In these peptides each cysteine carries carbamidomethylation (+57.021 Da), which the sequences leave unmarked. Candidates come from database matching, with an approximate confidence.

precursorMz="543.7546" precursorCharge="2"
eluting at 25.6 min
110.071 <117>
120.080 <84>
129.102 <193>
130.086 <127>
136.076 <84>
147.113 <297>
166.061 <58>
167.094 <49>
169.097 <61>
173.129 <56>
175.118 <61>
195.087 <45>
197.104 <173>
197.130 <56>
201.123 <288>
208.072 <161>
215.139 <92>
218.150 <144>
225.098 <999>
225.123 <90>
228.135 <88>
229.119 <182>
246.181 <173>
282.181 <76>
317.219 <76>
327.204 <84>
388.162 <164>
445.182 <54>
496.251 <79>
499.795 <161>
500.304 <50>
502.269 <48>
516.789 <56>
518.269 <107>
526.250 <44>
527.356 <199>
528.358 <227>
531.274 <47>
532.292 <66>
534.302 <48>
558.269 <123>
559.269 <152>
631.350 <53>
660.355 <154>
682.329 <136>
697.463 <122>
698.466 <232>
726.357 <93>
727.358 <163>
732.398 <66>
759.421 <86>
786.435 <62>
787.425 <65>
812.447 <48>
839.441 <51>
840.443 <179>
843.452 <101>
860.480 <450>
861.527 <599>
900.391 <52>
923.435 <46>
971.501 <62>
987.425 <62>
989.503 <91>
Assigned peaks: 175.118 y1 | 496.251 y4 | 682.329 y5 | 900.391 y7 | 987.425 y8 | 923.435 y8-CH4SO | 169.097 b2-H2O | 120.080 imm(F)
Peptide call: VSAM[Oxidation]WSSFR
Probability: 90%
Modified residues: oxidation on M4
Precursor mass error: -1.6 ppm
Explained intensity: 7%
Bond coverage: 5 of 8
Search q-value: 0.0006
Protein's organism: Scophthalmus maximus
Precursor neutral mass: 1085.495 Da
Residues whose order the peaks leave open: A3-M4, S6-F8
Likely co-fragmented peptide: SHYGIPAIVK, charge 2, m/z 542.81; its peaks: 147.113 y1 | 225.098 b2 | 246.181 y2 | 388.162 b3 | 445.182 b4 | 527.356 y5 | 558.269 b5 | 697.463 y7 | 726.357 b7 | 839.441 b8

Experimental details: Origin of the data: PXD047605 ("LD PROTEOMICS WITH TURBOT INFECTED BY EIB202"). This one is from Scophthalmus maximus. Sample conditions: material: liver lipid droplets; time: 48 hours post-injection; treatment: PBS injection (control). The protease used was trypsin. Note that the data were acquired on Q Exactive HF with HCD fragmentation.